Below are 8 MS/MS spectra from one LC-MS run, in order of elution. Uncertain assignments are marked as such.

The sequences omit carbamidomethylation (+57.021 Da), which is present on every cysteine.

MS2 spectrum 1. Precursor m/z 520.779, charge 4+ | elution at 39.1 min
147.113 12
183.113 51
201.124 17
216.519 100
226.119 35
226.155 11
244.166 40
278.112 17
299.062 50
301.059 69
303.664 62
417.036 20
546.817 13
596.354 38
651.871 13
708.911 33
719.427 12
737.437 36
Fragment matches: 147.113: y1; 244.166: y2; 737.437: y6; 546.817: y9(2+); 596.354: y10(2+); 708.911: y12(2+); 226.155: y2-H2O; 719.427: y6-H2O; 651.871: y11-NH3(2+); 201.124: a2
Top hit: EVYNGTPQVNQISLRHPK
Confidence: very likely, 90%
Protein's organism: Streptococcus mutans | Stretches of unproven order: E1-T6, P7-Q8, N10-I12, S13-H16

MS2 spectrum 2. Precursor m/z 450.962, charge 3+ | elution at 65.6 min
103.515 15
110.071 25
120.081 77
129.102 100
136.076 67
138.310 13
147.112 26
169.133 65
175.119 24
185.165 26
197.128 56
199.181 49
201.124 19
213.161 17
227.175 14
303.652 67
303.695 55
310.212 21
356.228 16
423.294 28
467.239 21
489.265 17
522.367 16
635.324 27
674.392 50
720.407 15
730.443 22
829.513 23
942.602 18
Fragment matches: 147.112: y1; 730.443: y6; 829.513: y7; 942.602: y8; 197.128: b2; 522.367: b5; 129.102: y1-H2O; 169.133: a2; 310.212: internal-PVI; 356.228: internal-INK; 423.294: internal-PVIL
Top hit: VPVILVINKIDK
Confidence: very likely, 90%
Protein's organism: Streptococcus mutans | Stretches of unproven order: V1-P2, V3-I4, I7-D11

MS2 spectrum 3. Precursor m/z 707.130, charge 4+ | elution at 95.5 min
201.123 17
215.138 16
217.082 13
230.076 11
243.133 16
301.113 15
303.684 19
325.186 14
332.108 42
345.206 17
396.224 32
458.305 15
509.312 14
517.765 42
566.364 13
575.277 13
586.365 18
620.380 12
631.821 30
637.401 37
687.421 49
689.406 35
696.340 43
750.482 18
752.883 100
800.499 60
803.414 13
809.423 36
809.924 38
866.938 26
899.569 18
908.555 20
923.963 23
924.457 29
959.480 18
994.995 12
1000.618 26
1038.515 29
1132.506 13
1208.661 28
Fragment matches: 689.406: y6; 345.206: y6(2+); 517.765: y9(2+); 575.277: y10(2+); 631.821: y11(2+); 696.340: y12(2+); 752.883: y13(2+); 809.423: y14(2+); 866.938: y15(2+); 923.963: y16(2+); 959.480: y17(2+); 994.995: y18(2+); 1038.515: y19(2+); 566.364: b5; 637.401: b6; 750.482: b7; 908.555: b9; 1208.661: b12; 620.380: b6-NH3; 201.123: internal-IS; 215.138: internal-LE-CO; 217.082: internal-TD; 230.076: internal-ND; 243.133: internal-LE; 301.113: internal-AND; 325.186: internal-PIN; 396.224: internal-PINA; 809.924: y14(2+)+i; 924.457: y16(2+)+i
Top hit: KLPINAISAANDILEIDETDTVTGRR
Confidence: near certain, 99%
Protein's organism: Streptococcus mutans | Stretches of unproven order: K1-N5, E18-D20, T21-R26

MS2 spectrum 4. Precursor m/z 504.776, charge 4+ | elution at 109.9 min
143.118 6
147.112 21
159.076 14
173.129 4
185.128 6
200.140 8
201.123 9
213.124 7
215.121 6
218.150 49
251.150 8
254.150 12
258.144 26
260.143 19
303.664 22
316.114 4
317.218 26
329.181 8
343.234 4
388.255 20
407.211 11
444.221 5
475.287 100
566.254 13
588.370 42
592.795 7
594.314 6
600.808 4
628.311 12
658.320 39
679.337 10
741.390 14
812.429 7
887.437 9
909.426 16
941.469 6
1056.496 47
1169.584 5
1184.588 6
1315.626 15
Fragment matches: 147.112: y1; 218.150: y2; 317.218: y3; 388.255: y4; 475.287: y5; 588.370: y6; 260.143: b2; 407.211: b3; 887.437: b7; 444.221: b7(2+); 600.808: b10(2+); 1315.626: b11; 658.320: b11(2+); 200.140: y2-H2O; 201.123: y2-NH3; 159.076: internal-SA; 185.128: internal-LA; 251.150: internal-LH; 258.144: internal-SAV; 316.114: internal-AED; 329.181: internal-SAVA
Top hit: MKFTELHLAEDILSAVAK
Confidence: near certain, 99%
Stretches of unproven order: M1-K2, T4-H7, L8-E10

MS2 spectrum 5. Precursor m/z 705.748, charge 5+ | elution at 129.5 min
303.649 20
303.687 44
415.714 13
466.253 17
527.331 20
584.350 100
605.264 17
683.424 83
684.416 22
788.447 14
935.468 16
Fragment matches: 527.331: y5; 584.350: y6; 683.424: y7
Top hit: GQFGDVWIEFTPNEEGKGFEFENAIVGGVVPR
Confidence: toss-up, 60%

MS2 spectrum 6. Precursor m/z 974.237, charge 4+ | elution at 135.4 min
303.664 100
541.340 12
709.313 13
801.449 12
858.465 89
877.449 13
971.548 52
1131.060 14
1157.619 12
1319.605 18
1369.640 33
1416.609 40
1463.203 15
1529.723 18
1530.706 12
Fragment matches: 801.449: y7; 858.465: y8; 971.548: y9; 1157.619: y10; 877.449: y16(2+); 1416.609: b13; 1529.723: b14; 1319.605: b25(2+)
Top hit: GMVDETHPTTFAELLQLSGLSHGTDVWLGNAQDLIK
Confidence: toss-up, 60%

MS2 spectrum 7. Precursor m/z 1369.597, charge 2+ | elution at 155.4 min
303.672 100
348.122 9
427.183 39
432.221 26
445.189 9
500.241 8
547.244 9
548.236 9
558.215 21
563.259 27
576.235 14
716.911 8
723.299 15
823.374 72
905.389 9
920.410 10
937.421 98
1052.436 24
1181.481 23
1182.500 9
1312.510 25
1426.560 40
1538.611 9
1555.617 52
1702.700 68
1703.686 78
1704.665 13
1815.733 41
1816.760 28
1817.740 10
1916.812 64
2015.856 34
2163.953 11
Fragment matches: 432.221: y3; 563.259: y4; 823.374: y6; 937.421: y7; 1052.436: y8; 1181.481: y9; 1312.510: y10; 1426.560: y11; 1555.617: y12; 1702.700: y13; 1815.733: y14; 1916.812: y15; 2015.856: y16; 445.189: b4; 576.235: b5; 723.299: b6; 920.410: y7-NH3; 1538.611: y12-NH3; 427.183: b4-H2O; 558.215: b5-H2O; 548.236: a5; 348.122: internal-TDM
Top hit: EVTDMFVTLFENMEDNPYMQER
Confidence: near certain, 99%
Protein's organism: Streptococcus mutans | Stretches of unproven order: E1-D4, P17-Y18, Q20-R22

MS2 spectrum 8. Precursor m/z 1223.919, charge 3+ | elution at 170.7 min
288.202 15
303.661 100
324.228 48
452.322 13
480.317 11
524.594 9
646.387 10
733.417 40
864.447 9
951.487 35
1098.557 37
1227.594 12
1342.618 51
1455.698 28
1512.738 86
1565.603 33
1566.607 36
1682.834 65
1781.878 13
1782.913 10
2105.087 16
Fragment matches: 288.202: y2; 646.387: y6; 733.417: y7; 864.447: y8; 951.487: y9; 1098.557: y10; 1227.594: y11; 1342.618: y12; 1455.698: y13; 1512.738: y14; 1682.834: y16; 1781.878: y17; 2105.087: y20; 1565.603: b15; 324.228: internal-PLL; 480.317: internal-PLLVG; 1566.607: b15+i
Top hit: WAGMCGEMAGDQTAVPLLVGIGLDEFSMSATSVLR
Confidence: very likely, 90%
Protein's organism: Streptococcus mutans | Stretches of unproven order: W1-V15, P16-L18, G20-I21, A30-V33, L34-R35

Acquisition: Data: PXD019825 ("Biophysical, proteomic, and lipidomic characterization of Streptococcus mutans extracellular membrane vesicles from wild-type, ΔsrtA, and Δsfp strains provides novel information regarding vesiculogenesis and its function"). The sample derives from Streptococcus mutans serotype C. Conditions of this sample: material: cytoplasmic membrane; medium: Terleckyj defined medium; genotype: wild type. Proteins were subjected to digestion with trypsin. The instrument used was Q Exactive HF.